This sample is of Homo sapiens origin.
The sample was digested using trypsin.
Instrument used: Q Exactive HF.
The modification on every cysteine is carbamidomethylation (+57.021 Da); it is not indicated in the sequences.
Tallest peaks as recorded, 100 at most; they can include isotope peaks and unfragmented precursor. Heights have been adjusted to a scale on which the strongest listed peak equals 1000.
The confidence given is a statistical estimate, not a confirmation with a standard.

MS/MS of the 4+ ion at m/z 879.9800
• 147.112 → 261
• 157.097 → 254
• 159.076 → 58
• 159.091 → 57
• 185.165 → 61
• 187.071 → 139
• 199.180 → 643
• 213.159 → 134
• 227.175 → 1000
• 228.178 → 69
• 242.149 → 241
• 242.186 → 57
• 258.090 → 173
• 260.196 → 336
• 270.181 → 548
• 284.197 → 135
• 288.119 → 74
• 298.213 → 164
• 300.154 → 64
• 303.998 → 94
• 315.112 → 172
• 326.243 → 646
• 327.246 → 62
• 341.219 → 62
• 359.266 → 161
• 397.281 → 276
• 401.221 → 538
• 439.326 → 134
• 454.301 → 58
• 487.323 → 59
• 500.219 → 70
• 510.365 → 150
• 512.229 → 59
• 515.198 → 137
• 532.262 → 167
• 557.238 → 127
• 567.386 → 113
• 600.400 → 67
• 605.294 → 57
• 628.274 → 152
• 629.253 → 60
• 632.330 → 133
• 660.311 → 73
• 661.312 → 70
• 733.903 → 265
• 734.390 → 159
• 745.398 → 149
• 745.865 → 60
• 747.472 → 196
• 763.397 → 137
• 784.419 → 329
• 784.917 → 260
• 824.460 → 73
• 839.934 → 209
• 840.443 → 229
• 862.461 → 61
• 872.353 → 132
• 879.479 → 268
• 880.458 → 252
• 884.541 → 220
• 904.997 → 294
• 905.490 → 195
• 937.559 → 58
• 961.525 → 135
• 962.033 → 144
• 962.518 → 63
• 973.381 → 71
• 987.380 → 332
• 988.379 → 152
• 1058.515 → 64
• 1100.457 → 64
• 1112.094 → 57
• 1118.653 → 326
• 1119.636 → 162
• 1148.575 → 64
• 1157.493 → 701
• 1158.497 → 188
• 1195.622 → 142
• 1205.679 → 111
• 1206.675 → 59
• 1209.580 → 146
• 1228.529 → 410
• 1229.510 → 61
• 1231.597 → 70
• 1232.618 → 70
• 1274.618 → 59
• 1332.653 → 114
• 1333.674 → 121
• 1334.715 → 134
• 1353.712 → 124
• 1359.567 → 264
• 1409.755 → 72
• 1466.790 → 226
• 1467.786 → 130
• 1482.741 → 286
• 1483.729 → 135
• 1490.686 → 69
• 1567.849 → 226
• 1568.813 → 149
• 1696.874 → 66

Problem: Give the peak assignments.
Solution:
  227.175 b2
  326.243 b3
  199.180 a2
  260.196 y2
  784.419 y14^2
  1118.653 y9
  904.997 y16^2
  1482.741 b14
  397.281 int LVLA
  733.903 y13^2
  147.112 y1
  784.917 y14^2 M+1
  242.149 int LQ
  840.443 y15-17^2 M+1
  1466.790 y13
  1567.849 y14
  884.541 y7
  839.934 y15-17^2
  747.472 y6
  258.090 int PC
  315.112 int GPC
  359.266 y3
  510.365 b5
  962.033 y17^2 M+1
  1195.622 b11
  187.071 int GE
  961.525 y17^2
  284.197 int VLA
  213.159 int LV
  439.326 b4
  1334.715 y11-18
  632.330 int PHHFL
  1467.786 y13 M+1
  1353.712 b13
  567.386 b6
  1205.679 y10
  288.119 int ETG
  824.460 b8
  1409.755 y12
  500.219 int PCLE
  228.178 b2 M+1
  600.400 y5
  300.154 int GEL
  327.246 b3 M+1
  341.219 int LQV
  185.165 int LV-28
  487.323 y4
  1206.675 y10 M+1
  937.559 b9
  454.301 int LQVL
  159.076 int TG
  242.186 y2-18

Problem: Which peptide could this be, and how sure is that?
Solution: LLVLAGPCLEETGELLLQTGGFSPHHFLQVLK
Confidence: 0.99
Lower-ranked matches: nothing close

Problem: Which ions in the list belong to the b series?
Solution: b2, b3, b4, b5, b6, b8, b9, b11, b13 and b14.

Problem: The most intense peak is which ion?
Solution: The signal at m/z 227.175 corresponds to b2, namely the first 2 residues (LL), charge 1+.

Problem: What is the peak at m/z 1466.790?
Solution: mz=1466.790; ion=y13; description=the last 13 residues (GGFSPHHFLQVLK), charge 1+

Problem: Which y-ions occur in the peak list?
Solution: y1, y2, y3, y4, y5, y6, y7, y9, y10, y12, y13, y14, y16 and y17.